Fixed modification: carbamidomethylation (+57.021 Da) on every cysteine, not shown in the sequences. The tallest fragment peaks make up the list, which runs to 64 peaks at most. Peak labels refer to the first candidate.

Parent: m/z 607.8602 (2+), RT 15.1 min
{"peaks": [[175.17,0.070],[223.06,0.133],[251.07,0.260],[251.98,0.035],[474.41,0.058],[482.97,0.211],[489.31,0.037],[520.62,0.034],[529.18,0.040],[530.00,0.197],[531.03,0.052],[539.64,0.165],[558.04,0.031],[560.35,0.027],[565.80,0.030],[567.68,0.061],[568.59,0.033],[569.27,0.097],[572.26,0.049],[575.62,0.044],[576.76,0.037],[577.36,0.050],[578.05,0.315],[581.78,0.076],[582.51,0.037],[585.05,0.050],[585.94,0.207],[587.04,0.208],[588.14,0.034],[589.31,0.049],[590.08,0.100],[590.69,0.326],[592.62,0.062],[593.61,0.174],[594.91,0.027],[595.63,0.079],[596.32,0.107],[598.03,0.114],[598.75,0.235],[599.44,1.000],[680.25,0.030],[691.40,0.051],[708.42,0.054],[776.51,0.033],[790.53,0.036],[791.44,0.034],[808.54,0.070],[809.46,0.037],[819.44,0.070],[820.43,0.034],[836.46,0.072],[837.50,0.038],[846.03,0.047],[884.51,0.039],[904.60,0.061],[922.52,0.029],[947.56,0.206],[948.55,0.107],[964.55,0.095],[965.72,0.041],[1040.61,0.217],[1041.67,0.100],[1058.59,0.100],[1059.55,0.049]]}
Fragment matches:
- 175.17: y1+
- 223.06: a2+
- 251.07: b2+
- 482.97: y7++
- 489.31: b4-H2O+
- 539.64: y8++
- 598.75: parent-H2O++
- 691.40: y5-NH3+
- 708.42: y5+
- 819.44: y6-NH3+
- 820.43: y6-NH3+ isotope
- 836.46: y6+
- 837.50: y6+ isotope
- 884.51: b7+
- 947.56: y7-NH3+
- 948.55: y7-NH3+ isotope
- 964.55: y7+
- 965.72: y7+ isotope
- 1040.61: b8+
- 1041.67: b8+ isotope
ID: HLKQTYIRR
Confidence: firm, 99%
Formula: C54H91N19O13 | Error: +1.2 ppm | Matched intensity: 34% | Cleavages seen: 6 of 8 | Protein match: Myosin-binding protein C, slow-type (Mybpc1, A0A571BEN1) | Protein positions: 813-821 | Protein's organism: Mus musculus

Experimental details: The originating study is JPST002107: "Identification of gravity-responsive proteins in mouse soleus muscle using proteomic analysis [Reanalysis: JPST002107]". The origin of the sample is Mus musculus. The sample: strain: C57BL/6J; material: soleus muscle; treatment: hindlimb unloading. Digestion protease: trypsin. Data were collected on LTQ Orbitrap Elite. Fragment tolerance: 0.5 m/z.